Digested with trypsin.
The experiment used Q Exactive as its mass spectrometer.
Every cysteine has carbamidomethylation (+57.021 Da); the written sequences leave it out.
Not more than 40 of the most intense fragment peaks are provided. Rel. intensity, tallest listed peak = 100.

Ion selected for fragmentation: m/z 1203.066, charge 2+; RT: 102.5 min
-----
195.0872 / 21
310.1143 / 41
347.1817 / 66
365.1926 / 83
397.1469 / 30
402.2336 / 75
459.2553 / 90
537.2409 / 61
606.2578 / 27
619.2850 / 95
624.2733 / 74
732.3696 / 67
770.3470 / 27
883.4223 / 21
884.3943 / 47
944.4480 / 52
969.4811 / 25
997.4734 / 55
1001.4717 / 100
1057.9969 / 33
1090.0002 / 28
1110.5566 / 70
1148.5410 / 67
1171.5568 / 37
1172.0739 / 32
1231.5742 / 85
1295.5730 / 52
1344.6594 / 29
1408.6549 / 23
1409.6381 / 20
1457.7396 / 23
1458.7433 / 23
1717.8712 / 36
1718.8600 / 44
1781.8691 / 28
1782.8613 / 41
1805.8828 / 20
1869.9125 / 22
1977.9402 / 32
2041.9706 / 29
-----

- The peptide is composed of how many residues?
  The peptide is 22 residues long.

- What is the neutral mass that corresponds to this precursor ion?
  2404.117 Da, i.e. (m/z − 1.00728) × 2.

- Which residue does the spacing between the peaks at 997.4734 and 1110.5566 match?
  Measured gap 113.0832 versus residue mass 113.0841: a match to leucine or isoleucine (L/I).

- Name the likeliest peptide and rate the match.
  NLHGDSPYLIM[+15.9949]FGPDICGPGTK
Confidence: almost certain, 99%

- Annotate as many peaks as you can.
    195.0872 internal-HG
  310.1143 internal-HGD
  347.1817 b3-H2O
  365.1926 b3
  397.1469 internal-HGDS
  402.2336 y4
  459.2553 y5
  537.2409 b5
  606.2578 b6-H2O
  619.2850 y6
  624.2733 b6
  732.3696 y7
  884.3943 b8
  944.4480 y9
  969.4811 a9
  997.4734 b9
  1001.4717 y10
  1110.5566 b10
  1148.5410 y11
  1231.5742 y12-CH4SO
  1295.5730 y12
  1344.6594 y13-CH4SO
  1408.6549 y13
  1457.7396 y14-CH4SO
  1458.7433 y14-CH4SO M+1
  1781.8691 y16
  1782.8613 y16 M+1

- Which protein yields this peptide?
  Calreticulin (MEDL_18512, A0A8S3R7D4), residues 121 to 142 (not unique: other genes encoding it, 1).

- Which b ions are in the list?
  b3, b5, b6, b8, b9 and b10.

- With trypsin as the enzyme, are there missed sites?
  None.

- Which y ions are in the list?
  y4, y5, y6, y7, y9, y10, y11, y12, y13 and y16.